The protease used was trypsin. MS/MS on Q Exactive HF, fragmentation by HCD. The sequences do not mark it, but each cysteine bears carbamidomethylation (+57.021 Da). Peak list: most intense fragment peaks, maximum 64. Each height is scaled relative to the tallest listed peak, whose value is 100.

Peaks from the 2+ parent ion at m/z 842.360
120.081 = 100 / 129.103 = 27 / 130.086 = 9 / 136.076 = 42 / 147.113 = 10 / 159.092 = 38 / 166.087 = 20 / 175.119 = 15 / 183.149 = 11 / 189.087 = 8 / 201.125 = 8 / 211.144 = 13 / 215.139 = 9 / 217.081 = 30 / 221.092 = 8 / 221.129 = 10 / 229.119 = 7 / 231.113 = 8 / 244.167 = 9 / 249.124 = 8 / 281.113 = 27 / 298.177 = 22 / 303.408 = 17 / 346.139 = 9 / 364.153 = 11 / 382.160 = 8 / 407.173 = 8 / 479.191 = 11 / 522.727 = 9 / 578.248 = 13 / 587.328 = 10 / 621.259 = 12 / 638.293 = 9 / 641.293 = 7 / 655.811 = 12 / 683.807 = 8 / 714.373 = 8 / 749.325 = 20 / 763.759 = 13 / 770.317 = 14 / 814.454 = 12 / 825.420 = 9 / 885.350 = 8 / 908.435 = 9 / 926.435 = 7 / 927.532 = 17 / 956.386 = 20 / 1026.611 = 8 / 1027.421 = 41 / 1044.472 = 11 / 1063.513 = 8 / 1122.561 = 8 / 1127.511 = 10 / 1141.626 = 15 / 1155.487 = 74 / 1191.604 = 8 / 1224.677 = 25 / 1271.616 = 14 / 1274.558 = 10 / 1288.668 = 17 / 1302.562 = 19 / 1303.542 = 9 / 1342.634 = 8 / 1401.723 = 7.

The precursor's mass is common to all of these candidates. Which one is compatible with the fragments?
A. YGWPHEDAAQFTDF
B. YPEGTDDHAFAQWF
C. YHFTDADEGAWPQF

YGWPHEDAAQFTDF, choice A.

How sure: near certain
Assigned peaks: y1 at 166.087; y2 at 281.113; y3 at 382.160; b2 at 221.092; b3 at 407.173; b5 at 641.293; b6 at 770.317; b7 at 885.350; b8 at 956.386; b9 at 1027.421; b10 at 1155.487; b10++ at 578.248; b11 at 1302.562; y3-H2O at 364.153; a11 at 1274.558; internal TD-CO at 189.087; internal TD at 217.081; internal FT-CO at 221.129; internal FT-H2O at 231.113; internal FT at 249.124; internal PHED at 479.191; internal PHEDAA at 621.259; immonium F at 120.081; immonium Y at 136.076; immonium W at 159.092